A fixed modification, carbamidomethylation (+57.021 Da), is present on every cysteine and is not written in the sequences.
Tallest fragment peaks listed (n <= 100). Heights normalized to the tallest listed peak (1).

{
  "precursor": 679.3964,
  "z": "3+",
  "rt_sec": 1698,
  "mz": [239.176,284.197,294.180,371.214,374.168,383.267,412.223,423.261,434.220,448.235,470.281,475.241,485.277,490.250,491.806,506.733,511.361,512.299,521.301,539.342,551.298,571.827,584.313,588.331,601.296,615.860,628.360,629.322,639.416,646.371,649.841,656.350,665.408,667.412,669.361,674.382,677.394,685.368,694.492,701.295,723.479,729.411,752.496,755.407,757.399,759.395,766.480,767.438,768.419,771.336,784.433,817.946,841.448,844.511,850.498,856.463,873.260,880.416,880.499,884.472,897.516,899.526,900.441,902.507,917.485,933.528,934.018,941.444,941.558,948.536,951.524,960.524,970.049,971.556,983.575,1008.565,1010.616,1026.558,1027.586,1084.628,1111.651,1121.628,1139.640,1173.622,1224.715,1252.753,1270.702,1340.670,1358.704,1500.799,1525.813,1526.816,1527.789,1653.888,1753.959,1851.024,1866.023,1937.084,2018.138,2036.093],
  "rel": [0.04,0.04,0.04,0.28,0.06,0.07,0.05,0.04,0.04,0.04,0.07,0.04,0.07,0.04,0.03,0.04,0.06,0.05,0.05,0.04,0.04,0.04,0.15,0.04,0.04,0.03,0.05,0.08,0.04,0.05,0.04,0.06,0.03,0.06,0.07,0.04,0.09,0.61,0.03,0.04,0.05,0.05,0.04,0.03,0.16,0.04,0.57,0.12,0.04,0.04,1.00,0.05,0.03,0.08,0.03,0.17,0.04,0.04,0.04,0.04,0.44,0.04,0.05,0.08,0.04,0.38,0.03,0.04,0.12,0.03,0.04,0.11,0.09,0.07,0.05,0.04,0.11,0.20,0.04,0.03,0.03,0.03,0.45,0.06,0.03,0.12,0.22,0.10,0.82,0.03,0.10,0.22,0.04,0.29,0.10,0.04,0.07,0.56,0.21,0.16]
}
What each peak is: b3 284.197, b4 383.267, b9-H2O^2 423.261, y4 470.281, b5 511.361, y5 584.313, y18^3 646.371, y6 685.368, b8 766.480, y7 784.433, y8-NH3 880.499, y8 897.516, y17^2 933.528, y18-NH3^2 960.524, y9-H2O 1008.565, b10 1010.616, y9 1026.558, a11 1111.651, b11-H2O 1121.628, b11 1139.640, y10 1173.622, b12 1252.753, y11 1270.702, y14 1525.813, y15 1653.888, y17 1866.023, y18 1937.084
Leading candidate: VALVKPGTPFEIVTNVHSK
Conf.: 0.99
Elemental formula: C94H154N24O26
Monoisotopic mass: 2035.1466 Da
Precursor mass error: +10.2 ppm
Explained intensity: 53%
Bond coverage: 13 of 18
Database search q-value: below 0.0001
Neutral mass: 2035.167 Da

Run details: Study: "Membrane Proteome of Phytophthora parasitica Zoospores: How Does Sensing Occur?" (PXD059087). Source organism: Phytophthora nicotianae. Conditions of this sample: material: zoospore flagella membrane fraction; time: zoospore stage; medium: V8 liquid medium, then 2% water agar for 7 days, zoospores released in water; extract: membrane-enriched (Mem-PER), SDS-PAGE gel band in-gel tryptic digest. The protease used was trypsin. Run on timsTOF Pro.